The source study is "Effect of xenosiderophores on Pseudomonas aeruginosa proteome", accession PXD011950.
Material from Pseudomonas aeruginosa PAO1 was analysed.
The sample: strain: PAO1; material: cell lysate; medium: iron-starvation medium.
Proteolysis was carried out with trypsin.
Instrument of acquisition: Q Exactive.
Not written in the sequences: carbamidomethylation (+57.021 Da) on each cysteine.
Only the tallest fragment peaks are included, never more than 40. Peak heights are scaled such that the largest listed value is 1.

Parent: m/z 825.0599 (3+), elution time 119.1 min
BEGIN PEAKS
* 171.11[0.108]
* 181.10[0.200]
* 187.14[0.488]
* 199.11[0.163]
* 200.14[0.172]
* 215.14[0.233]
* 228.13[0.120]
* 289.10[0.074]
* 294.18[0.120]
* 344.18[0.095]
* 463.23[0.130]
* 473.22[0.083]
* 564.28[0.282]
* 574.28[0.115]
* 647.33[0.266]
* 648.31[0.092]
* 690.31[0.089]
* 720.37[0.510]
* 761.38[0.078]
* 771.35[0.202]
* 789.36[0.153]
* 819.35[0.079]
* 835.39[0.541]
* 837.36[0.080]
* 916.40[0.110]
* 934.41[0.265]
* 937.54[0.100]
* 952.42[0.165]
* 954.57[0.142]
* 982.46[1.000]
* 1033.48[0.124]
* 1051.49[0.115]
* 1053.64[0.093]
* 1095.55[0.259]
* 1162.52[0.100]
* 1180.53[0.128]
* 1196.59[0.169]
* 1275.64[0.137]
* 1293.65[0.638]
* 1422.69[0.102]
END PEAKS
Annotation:
| m/z | ion |
|---|---|
| 982.46 | y9+ |
| 1293.65 | y12+ |
| 835.39 | y8+ |
| 720.37 | y7+ |
| 187.14 | a2+ |
| 564.28 | y5+ |
| 647.33 | y12++ |
| 934.41 | b9-H2O+ |
| 1095.55 | y10+ |
| 215.14 | b2+ |
| 771.35 | b8-H2O+ |
| 181.10 | int. PT-H2O |
| 1196.59 | y11+ |
| 952.42 | b9+ |
| 199.11 | int. PT |
| 789.36 | b8+ |
| 1275.64 | y12-H2O+ |
| 463.23 | y4+ |
| 1180.53 | b11+ |
| 1033.48 | b10-H2O+ |
| 1051.49 | b10+ |
| 574.28 | int. PTIFD |
| 171.11 | int. PT-CO |
| 1422.69 | y13+ |
| 1162.52 | b11-H2O+ |
| 344.18 | b3+ |
| 473.22 | b4+ |
| 761.38 | y14++ |
Peptide candidates:
* TLEETGGTYVEPTIFDGVTNAMK	fairly confident, 90%
Molecular formula: C108H169N25O39S
Theoretical neutral mass: 2472.1730 Da
Explained intensity: 84%
Bonds covered: 14 of 22
Protein: Probable aldehyde dehydrogenase (PA5312, Q9HTP2)
Location: 374-396
Protein's organism: Pseudomonas aeruginosa
Stretches of unproven order: T1-L2, T5-T8, G17-V18, N20-K23